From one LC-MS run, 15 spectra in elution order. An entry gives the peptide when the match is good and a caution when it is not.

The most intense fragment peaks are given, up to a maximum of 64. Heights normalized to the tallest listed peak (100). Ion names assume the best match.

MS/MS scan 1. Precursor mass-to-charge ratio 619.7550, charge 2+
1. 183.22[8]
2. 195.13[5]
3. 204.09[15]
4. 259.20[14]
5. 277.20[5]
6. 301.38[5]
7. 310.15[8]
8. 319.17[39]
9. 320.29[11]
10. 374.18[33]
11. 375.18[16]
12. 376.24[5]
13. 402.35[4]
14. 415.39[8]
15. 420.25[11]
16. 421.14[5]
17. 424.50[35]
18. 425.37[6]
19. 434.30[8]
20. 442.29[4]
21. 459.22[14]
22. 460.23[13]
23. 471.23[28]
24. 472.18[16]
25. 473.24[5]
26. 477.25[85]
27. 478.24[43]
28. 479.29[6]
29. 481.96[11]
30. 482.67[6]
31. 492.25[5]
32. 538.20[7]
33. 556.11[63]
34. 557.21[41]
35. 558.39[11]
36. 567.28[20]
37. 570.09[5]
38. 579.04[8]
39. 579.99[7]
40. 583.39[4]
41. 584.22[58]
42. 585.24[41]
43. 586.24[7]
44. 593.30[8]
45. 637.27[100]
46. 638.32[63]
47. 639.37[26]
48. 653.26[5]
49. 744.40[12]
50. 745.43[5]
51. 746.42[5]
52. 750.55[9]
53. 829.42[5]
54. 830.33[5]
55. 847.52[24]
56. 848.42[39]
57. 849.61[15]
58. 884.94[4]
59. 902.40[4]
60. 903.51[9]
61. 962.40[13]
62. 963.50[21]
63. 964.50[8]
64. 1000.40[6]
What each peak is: 204.09 -> y2, 259.20 -> b2-H2O, 277.20 -> b2, 310.15 -> y6-H2O++, 319.17 -> y3, 374.18 -> b3-H2O, 415.39 -> y8-H2O++, 420.25 -> y4, 424.50 -> y8++, 459.22 -> y5-H2O, 471.23 -> b4-H2O, 477.25 -> y5, 481.96 -> y9++, 584.22 -> b5-H2O, 637.27 -> y6, 829.42 -> y8-H2O, 847.52 -> y8, 902.40 -> b8-H2O, 962.40 -> y9
Top candidate: EM(ox)DPIC(cam)GTN(deam)GK
P(correct): 98%
Formula: C48H79N13O21S2
Backbone bonds with an ion: 7 of 10
Residues the ladder does not order: E1-M2, P4-I5, G10-K11

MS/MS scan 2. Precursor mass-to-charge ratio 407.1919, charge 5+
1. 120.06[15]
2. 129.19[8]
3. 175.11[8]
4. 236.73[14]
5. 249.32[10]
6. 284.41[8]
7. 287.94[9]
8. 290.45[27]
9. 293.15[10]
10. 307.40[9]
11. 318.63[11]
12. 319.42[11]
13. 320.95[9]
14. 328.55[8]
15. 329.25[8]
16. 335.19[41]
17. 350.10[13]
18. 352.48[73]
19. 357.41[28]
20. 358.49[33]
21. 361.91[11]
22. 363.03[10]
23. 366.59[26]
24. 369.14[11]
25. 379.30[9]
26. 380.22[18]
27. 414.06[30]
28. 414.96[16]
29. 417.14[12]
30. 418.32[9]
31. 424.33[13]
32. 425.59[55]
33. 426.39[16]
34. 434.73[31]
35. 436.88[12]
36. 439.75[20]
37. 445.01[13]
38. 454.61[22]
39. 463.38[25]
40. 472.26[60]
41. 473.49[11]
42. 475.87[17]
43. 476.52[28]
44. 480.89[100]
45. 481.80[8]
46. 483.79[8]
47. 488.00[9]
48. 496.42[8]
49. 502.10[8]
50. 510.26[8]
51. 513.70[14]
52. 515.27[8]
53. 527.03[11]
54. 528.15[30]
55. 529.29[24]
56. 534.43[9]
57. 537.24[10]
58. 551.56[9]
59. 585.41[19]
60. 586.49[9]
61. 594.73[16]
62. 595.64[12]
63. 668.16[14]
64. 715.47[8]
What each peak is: 120.06 -> imm F, 175.11 -> y1, 335.19 -> y2, 358.49 -> y8+++ or y5++, 434.73 -> y6++, 472.26 -> y3, 480.89 -> b8++, 502.10 -> b12+++, 668.16 -> y10++, 715.47 -> y5
Top candidate: LGRNEKFDFGH(ox)WGHC(cam)R
P(correct): 45%
Competing matches: LGRNEKFDFGHW(ox)GHC(cam)R (30%)
Localization is not certain.

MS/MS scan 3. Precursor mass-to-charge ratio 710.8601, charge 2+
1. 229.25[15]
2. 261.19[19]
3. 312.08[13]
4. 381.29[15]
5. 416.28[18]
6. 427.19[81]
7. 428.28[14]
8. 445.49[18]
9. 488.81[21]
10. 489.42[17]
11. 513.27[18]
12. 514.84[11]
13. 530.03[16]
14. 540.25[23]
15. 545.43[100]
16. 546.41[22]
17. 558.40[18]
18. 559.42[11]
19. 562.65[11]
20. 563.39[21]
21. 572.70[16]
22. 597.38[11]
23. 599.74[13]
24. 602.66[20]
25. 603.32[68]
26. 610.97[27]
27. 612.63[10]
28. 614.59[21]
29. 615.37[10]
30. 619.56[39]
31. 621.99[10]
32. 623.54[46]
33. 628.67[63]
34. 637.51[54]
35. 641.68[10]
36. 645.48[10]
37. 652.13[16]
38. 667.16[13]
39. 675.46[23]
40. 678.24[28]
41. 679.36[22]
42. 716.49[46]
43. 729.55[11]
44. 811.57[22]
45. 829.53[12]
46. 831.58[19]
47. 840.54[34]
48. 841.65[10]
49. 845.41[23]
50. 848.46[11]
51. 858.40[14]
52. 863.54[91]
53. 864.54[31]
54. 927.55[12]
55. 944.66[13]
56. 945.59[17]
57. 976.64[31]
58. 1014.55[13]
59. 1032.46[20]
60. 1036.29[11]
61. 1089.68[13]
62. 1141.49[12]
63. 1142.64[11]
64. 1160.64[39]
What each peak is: 261.19 -> y2, 427.19 -> b4-H2O, 428.28 -> b4-H2O isotope, 488.81 -> y9++, 540.25 -> b5-H2O, 558.40 -> b5, 563.39 -> y5, 597.38 -> b6-H2O, 603.32 -> y11++, 637.51 -> b12++ or y12-H2O++, 840.54 -> b8-H2O, 841.65 -> b8-H2O isotope, 858.40 -> b8, 863.54 -> y8, 864.54 -> y8 isotope, 927.55 -> b9-H2O, 945.59 -> b9, 976.64 -> y9, 1014.55 -> b10-H2O, 1032.46 -> b10, 1160.64 -> b11
Top candidate: ESIDLGKN(deam)SSKLE
P(correct): 99%
Formula: C59H101N15O25
Backbone bonds with an ion: 7 of 12
Residues the ladder does not order: E1-S2, I3-D4, G6-N8, L12-E13

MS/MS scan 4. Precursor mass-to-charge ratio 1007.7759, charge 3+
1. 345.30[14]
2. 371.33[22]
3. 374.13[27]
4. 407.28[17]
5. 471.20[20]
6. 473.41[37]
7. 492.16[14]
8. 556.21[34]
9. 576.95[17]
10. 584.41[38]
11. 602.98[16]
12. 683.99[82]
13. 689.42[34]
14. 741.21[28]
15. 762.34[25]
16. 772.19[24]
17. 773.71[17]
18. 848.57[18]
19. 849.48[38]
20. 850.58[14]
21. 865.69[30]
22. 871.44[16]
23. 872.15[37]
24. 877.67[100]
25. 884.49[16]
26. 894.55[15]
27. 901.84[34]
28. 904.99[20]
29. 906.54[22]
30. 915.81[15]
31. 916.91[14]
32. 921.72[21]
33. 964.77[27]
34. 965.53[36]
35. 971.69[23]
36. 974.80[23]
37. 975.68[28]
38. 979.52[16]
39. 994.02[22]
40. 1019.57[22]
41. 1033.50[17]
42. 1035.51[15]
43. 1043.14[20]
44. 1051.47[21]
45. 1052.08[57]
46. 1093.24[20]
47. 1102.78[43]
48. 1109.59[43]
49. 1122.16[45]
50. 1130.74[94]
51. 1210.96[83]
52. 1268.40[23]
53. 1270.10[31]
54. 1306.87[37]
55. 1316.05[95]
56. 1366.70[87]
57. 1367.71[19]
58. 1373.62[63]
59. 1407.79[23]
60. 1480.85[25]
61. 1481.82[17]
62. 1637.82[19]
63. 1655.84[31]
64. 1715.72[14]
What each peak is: 345.30 -> y3, 374.13 -> b3-H2O, 471.20 -> b4-H2O, 473.41 -> y4, 584.41 -> y5-H2O or b5-H2O, 683.99 -> y11++, 689.42 -> y6, 762.34 -> b6, 849.48 -> y7, 850.58 -> y7 isotope, 877.67 -> y23+++, 901.84 -> y15++, 915.81 -> y24+++, 965.53 -> y16++, 979.52 -> y8-NH3, 994.02 -> y17++, 1035.51 -> b9, 1051.47 -> y18++, 1093.24 -> y19-H2O++, 1109.59 -> y9, 1130.74 -> y20++, 1210.96 -> y21++ or b21++, 1316.05 -> y23++, 1366.70 -> y11, 1367.71 -> y11 isotope, 1373.62 -> y24++, 1480.85 -> y12, 1481.82 -> y12 isotope, 1655.84 -> b15
Top candidate: EM(ox)DPIC(cam)GTN(deam)GKSYANPC(cam)IFC(cam)SEKLGR
P(correct): 90%
Competing matches: EM(ox)DPIC(cam)GTNGKSYAN(deam)PC(cam)IFC(cam)SEKLGR (5%)
Localization is not certain.
Formula: C125H197N35O44S4
Backbone bonds with an ion: 14 of 25
Residues the ladder does not order: E1-M2, P4-C6, G7-T8, S12-A14, P16-C17, I18-F19, S21-E22, L24-R26

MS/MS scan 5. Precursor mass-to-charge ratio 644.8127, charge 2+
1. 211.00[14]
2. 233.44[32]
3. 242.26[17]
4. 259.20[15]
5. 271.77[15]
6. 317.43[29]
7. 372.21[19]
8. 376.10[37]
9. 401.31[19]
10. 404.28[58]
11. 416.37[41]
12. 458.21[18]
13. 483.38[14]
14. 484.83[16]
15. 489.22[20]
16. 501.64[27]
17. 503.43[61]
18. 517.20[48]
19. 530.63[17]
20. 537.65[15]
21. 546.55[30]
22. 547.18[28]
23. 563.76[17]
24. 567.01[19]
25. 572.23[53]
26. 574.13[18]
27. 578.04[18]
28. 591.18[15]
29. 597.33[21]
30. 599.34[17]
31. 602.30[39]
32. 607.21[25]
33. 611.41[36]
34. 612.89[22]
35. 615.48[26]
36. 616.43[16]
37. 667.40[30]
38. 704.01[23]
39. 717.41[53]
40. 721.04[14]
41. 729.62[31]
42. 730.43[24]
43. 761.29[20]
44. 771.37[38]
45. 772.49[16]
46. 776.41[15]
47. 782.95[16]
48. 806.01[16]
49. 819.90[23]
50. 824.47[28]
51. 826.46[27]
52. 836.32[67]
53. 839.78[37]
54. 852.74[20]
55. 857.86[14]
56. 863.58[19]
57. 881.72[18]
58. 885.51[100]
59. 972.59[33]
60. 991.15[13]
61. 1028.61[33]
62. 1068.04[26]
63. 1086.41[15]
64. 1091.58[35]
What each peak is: 317.43 -> y3, 376.10 -> b3, 404.28 -> y4, 517.20 -> y5, 572.23 -> b5, 717.41 -> y7, 885.51 -> b8, 972.59 -> b9
Top candidate: C(cam)SQPVSILSPNS
P(correct): 65%

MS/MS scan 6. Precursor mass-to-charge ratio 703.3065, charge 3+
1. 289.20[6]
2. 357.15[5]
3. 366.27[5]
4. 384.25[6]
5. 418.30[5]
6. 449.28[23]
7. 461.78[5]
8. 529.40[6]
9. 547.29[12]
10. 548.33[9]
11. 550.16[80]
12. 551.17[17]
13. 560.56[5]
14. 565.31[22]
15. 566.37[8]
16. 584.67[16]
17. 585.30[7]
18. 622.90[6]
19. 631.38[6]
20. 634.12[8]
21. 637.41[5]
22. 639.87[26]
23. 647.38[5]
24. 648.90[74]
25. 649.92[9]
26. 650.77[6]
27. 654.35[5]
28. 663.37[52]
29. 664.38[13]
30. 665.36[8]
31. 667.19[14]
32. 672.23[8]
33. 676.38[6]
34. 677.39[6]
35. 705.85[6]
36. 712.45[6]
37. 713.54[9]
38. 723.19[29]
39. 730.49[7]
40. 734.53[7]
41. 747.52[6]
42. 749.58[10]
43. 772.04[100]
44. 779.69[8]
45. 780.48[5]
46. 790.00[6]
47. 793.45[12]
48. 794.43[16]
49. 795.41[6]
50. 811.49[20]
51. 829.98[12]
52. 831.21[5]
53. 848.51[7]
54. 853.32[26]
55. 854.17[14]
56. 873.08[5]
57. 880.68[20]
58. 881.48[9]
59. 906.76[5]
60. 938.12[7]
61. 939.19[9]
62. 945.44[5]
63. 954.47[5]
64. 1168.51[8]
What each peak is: 384.25 -> b4-H2O, 449.28 -> y3, 547.29 -> b5-H2O, 550.16 -> y4 or b9++, 565.31 -> b5, 566.37 -> b5 isotope, 584.67 -> y9++, 639.87 -> y10-H2O++, 648.90 -> y10++, 663.37 -> y5, 664.38 -> y5 isotope, 712.45 -> b6, 723.19 -> b12++, 734.53 -> y6, 772.04 -> y12++, 779.69 -> b13++, 793.45 -> b7-H2O, 794.43 -> b7-NH3, 795.41 -> b7-NH3 isotope, 811.49 -> b7, 829.98 -> b14++, 848.51 -> y7, 853.32 -> y13++, 1168.51 -> y9
Top candidate: SNSLYFVQC(cam)C(cam)NAITC(cam)NR via the M+1 peak
P(correct): 65%
Competing matches: SNSLYFVQ(deam)C(cam)C(cam)NAITC(cam)NR (20%)

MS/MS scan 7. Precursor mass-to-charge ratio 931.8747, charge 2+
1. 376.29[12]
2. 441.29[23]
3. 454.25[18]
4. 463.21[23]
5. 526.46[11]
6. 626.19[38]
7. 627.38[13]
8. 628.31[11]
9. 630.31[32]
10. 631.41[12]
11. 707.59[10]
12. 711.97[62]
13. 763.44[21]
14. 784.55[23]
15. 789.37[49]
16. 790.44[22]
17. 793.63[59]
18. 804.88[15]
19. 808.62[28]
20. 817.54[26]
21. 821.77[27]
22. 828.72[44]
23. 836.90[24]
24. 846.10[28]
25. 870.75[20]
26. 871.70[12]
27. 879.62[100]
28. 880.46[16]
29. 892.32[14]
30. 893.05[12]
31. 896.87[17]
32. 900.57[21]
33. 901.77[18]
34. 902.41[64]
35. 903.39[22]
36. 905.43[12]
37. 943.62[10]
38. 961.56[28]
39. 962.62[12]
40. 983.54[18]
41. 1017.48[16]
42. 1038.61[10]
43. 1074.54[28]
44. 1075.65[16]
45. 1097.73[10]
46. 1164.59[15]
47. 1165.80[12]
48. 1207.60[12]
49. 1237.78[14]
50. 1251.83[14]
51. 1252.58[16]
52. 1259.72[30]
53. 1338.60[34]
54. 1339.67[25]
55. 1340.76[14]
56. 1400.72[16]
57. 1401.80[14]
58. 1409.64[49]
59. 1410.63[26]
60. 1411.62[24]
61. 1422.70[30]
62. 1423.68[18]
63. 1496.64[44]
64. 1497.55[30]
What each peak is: no ion series assigned
Top candidate: none found

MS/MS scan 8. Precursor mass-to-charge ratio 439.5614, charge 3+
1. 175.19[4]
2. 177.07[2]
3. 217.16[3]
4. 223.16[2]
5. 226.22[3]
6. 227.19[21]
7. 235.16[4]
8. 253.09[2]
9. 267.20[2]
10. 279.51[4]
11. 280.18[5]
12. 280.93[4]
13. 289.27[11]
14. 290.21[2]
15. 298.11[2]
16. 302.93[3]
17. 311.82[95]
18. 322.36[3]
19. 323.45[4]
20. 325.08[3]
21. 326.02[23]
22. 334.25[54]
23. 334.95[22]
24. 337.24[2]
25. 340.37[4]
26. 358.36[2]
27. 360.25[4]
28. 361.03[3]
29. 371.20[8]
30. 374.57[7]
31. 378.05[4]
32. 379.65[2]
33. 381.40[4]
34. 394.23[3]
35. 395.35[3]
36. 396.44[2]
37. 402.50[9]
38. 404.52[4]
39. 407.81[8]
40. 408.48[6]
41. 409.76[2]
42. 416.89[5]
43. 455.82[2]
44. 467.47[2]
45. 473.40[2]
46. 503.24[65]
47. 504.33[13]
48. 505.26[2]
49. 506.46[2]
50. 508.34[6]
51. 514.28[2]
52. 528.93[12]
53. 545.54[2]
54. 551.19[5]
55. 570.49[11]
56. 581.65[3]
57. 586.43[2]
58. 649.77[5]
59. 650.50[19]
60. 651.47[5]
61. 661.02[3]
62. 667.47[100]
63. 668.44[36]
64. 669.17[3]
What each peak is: 227.19 -> b2-NH3, 326.02 -> b5++, 334.25 -> y5++, 407.81 -> y6++, 503.24 -> b4, 570.49 -> y4, 650.50 -> b5 or y5-NH3, 667.47 -> y5, 668.44 -> y5 isotope
Top candidate: DKC(cam)VFPFIYK
P(correct): 95%
Formula: C64H93N13O15S
Backbone bonds with an ion: 3 of 9
Peptide ends: one end was not made by the enzyme
Residues the ladder does not order: D1-V4, F7-K10

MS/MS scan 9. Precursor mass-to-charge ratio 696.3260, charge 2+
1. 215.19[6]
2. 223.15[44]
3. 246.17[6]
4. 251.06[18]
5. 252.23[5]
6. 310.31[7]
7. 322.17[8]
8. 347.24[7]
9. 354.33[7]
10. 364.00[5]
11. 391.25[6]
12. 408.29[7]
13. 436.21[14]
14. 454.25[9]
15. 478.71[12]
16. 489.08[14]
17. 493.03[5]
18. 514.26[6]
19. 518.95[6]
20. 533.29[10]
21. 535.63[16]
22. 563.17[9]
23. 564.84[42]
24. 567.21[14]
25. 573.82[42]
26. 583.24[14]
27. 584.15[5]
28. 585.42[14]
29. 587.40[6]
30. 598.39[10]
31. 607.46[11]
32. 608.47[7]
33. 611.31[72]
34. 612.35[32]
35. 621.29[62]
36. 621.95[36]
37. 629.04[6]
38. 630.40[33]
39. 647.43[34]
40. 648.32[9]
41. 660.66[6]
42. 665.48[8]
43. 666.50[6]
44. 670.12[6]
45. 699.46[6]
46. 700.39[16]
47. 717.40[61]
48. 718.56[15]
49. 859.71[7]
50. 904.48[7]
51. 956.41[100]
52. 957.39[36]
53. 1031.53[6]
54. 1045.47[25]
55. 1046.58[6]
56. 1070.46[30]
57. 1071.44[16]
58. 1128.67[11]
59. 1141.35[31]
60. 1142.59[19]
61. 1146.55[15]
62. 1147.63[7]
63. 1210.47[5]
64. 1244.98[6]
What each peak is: 246.17 -> y2, 347.24 -> y3, 489.08 -> b5, 533.29 -> y4, 573.82 -> b10++, 630.40 -> b11++, 699.46 -> y6-H2O, 700.39 -> y6-NH3, 717.40 -> y6, 718.56 -> y6 isotope, 1031.53 -> y9, 1045.47 -> b9, 1046.58 -> b9 isotope, 1128.67 -> b10-H2O, 1146.55 -> b10, 1147.63 -> b10 isotope
Top candidate: RGM(ox)GAWPSWTLN
P(correct): 90%
Formula: C62H90N18O17S
Backbone bonds with an ion: 7 of 11
Peptide ends: one end was not made by the enzyme
Residues the ladder does not order: R1-M3, G4-A5, P7-S8

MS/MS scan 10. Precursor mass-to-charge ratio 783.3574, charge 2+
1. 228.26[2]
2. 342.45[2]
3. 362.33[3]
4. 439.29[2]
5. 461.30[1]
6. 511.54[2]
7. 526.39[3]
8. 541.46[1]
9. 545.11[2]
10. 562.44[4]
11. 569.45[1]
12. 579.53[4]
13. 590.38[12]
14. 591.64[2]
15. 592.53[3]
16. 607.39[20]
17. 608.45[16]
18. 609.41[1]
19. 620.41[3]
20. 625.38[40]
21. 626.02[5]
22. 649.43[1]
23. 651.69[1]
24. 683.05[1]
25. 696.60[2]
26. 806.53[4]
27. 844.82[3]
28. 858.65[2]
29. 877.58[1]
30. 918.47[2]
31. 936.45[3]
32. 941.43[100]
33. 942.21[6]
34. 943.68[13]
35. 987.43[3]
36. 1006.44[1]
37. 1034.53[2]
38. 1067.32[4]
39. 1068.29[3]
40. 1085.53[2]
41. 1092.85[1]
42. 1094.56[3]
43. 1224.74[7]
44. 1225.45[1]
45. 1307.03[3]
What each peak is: 526.39 -> b5, 607.39 -> b6-H2O, 625.38 -> b6, 941.43 -> y7, 1224.74 -> y10
Top candidate: NLNPSVPNLC(cam)QM(ox)Y
P(correct): 95%
Formula: C66H104N18O22S2
Backbone bonds with an ion: 3 of 12
Peptide ends: one end was not made by the enzyme
Residues the ladder does not order: N1-N3, P4-S5, P7-Y13

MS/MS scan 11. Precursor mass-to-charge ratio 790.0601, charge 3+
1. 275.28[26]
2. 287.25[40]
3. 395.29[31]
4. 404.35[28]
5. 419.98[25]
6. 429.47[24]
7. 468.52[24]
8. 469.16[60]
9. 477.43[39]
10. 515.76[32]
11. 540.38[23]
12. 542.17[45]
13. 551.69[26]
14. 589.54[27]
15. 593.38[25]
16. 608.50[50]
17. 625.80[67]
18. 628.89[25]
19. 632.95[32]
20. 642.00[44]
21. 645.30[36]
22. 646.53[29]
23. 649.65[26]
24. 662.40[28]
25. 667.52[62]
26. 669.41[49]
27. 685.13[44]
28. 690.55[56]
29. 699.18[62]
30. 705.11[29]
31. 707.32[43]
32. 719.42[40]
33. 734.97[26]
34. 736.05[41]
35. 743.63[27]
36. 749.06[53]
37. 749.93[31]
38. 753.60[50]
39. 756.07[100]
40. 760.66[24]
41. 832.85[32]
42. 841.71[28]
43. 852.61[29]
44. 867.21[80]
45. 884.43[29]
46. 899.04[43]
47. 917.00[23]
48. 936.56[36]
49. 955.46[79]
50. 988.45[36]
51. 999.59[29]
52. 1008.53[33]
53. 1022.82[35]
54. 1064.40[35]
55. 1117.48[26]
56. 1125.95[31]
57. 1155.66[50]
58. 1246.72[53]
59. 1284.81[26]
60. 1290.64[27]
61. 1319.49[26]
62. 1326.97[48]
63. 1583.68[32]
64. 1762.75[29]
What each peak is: 468.52 -> b9-H2O++, 477.43 -> b9++, 540.38 -> y3, 669.41 -> y4, 707.32 -> b13++, 753.60 -> b7, 841.71 -> b16-H2O++, 852.61 -> b8, 884.43 -> y6, 955.46 -> y7, 988.45 -> b18++, 1155.66 -> y9
Top candidate: QVEGKNPVTIFSLATNEM(ox)W(diox)R
P(correct): 85%
Formula: C103H162N28O34S
Backbone bonds with an ion: 9 of 19
Residues the ladder does not order: Q1-P7, I10-F11, S12-L13, T15-N16, W19-R20

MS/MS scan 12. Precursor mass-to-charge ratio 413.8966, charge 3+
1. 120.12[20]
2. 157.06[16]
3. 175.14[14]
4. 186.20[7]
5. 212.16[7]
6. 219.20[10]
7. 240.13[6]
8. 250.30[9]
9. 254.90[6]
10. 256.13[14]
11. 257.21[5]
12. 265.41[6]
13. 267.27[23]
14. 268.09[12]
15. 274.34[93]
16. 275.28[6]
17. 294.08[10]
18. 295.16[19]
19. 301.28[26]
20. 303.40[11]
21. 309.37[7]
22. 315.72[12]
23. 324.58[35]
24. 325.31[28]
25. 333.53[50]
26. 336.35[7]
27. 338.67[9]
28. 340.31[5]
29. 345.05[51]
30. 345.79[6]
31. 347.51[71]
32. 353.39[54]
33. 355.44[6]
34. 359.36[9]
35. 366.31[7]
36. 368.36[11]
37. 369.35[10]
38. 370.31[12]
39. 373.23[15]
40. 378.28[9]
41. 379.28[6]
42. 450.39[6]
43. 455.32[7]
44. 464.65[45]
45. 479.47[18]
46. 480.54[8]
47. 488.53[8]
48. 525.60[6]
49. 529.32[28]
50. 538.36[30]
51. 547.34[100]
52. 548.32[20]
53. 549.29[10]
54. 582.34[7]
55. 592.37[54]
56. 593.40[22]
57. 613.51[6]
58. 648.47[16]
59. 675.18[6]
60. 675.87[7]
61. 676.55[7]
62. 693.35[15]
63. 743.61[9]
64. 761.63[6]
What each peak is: 120.12 -> imm F, 175.14 -> y2++, 267.27 -> a2, 274.34 -> y4++, 295.16 -> b2, 324.58 -> y5++, 347.51 -> b6++, 366.31 -> b3, 450.39 -> y3, 479.47 -> b4, 480.54 -> b4 isotope, 529.32 -> y4-H2O, 592.37 -> b5, 593.40 -> b5 isotope, 648.47 -> y5, 693.35 -> b6, 761.63 -> y6
Top candidate: FFALLTPTW(ox)K
P(correct): 50%
Competing matches: FFALLTP(ox)TWK (20%)
Localization is not certain.

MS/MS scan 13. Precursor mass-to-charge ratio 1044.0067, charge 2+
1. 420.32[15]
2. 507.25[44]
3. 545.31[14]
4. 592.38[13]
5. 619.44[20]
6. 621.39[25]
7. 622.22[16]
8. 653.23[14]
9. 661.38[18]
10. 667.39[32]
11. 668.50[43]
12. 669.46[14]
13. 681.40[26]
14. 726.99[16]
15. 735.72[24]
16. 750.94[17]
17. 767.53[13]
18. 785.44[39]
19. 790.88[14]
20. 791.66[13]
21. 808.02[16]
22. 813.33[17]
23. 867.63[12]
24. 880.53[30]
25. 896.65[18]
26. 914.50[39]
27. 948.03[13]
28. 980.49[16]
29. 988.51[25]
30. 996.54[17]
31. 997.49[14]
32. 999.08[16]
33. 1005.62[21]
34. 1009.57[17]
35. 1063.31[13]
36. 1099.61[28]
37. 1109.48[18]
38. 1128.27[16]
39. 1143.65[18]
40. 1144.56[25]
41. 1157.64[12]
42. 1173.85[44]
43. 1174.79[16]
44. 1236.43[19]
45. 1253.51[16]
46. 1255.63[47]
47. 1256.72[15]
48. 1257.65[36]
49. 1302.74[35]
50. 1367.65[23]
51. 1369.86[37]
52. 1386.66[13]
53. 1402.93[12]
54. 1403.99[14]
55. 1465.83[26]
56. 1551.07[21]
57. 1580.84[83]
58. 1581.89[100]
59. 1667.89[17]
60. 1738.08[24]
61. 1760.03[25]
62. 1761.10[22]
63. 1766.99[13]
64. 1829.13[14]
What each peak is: 420.32 -> y3, 507.25 -> y4, 667.39 -> b6-H2O, 785.44 -> y6, 880.53 -> y14++, 914.50 -> y7, 988.51 -> b8, 1099.61 -> y9, 1173.85 -> b10, 1174.79 -> b10 isotope, 1255.63 -> y10, 1256.72 -> y10 isotope, 1302.74 -> b11, 1465.83 -> b12, 1580.84 -> b13, 1581.89 -> b13 isotope, 1667.89 -> b14, 1760.03 -> y14, 1761.10 -> y14 isotope
Top candidate: C(pyrocam)ALPFIFRGKEYDSC(cam)IK
P(correct): 70%

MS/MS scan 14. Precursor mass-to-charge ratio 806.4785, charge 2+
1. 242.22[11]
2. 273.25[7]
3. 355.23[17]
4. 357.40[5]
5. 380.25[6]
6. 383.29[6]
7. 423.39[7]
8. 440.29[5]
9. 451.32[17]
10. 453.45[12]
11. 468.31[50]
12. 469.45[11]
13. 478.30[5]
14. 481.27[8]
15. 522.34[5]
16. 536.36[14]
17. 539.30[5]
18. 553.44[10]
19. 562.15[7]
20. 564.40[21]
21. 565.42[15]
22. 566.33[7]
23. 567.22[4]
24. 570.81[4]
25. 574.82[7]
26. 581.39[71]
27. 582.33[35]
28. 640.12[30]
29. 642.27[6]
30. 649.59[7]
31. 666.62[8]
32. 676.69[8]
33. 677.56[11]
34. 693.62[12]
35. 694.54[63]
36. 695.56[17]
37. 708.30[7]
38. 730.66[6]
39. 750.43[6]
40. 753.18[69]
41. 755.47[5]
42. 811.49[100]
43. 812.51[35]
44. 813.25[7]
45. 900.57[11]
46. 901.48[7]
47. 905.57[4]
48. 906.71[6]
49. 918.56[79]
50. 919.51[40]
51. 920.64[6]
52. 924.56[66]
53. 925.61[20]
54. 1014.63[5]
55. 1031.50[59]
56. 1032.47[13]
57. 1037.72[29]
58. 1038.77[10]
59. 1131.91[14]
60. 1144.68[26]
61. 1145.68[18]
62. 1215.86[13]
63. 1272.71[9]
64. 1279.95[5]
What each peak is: no ion series assigned
Top candidate: unknown

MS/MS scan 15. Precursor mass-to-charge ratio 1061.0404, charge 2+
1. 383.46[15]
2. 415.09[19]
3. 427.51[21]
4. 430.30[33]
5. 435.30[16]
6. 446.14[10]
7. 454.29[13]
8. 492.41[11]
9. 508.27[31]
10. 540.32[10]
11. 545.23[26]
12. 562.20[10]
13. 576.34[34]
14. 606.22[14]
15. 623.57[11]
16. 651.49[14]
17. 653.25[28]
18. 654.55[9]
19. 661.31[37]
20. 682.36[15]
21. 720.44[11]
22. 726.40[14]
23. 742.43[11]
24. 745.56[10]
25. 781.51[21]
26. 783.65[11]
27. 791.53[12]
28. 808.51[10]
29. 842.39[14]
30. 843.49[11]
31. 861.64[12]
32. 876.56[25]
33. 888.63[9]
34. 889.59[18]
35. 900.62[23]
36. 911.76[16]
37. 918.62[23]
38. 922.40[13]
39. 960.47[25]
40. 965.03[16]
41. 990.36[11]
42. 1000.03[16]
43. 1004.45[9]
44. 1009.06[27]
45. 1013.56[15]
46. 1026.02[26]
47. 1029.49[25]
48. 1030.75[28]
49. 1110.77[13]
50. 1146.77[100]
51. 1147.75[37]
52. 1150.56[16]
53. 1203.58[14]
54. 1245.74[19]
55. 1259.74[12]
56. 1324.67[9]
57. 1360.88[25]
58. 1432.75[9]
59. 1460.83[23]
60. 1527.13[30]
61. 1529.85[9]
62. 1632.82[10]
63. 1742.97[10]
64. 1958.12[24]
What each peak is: 576.34 -> y5, 623.57 -> y11++, 661.31 -> b5, 781.51 -> y14++, 876.56 -> b7, 900.62 -> y8-H2O, 918.62 -> y8, 1146.77 -> y10, 1147.75 -> y10 isotope, 1203.58 -> b10, 1245.74 -> y11, 1432.75 -> b12, 1460.83 -> y13, 1632.82 -> b14
Top candidate: VNQW(diox)TTNVVEQTLSQLTK
P(correct): 35%

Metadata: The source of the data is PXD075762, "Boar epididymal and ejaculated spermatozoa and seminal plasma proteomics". Source organism: Sus scrofa domesticus. The study characterises the proteomes of boar epididymal spermatozoa, ejaculated spermatozoa and seminal plasma to identify seminal plasma proteins bound to ejaculated sperm. Pooled samples from several boars were separated by SDS-PAGE into 20 gel bands each, and each band was analysed by nanoLC-MS/MS, in technical triplicate for the sperm samples. SDS protein extraction, SDS-PAGE (4-20%) cut into 20 bands, in-gel digestion, C18 zip-tip cleanup; nanoLC (PepMap C18 50 cm, 90 min gradient) on LTQ Orbitrap Velos, positive DDA top-20 CID. Sample details: strain: Pietrain; material: ejaculated spermatozoa; health: mature fertile; fraction: gel band 18; extract: SDS extraction, SDS-PAGE in-gel tryptic digest. The digesting enzyme was trypsin. The fragmentation method was CID, and the measurements were made on LTQ Orbitrap Velos. Fragment tolerance: 0.5 m/z.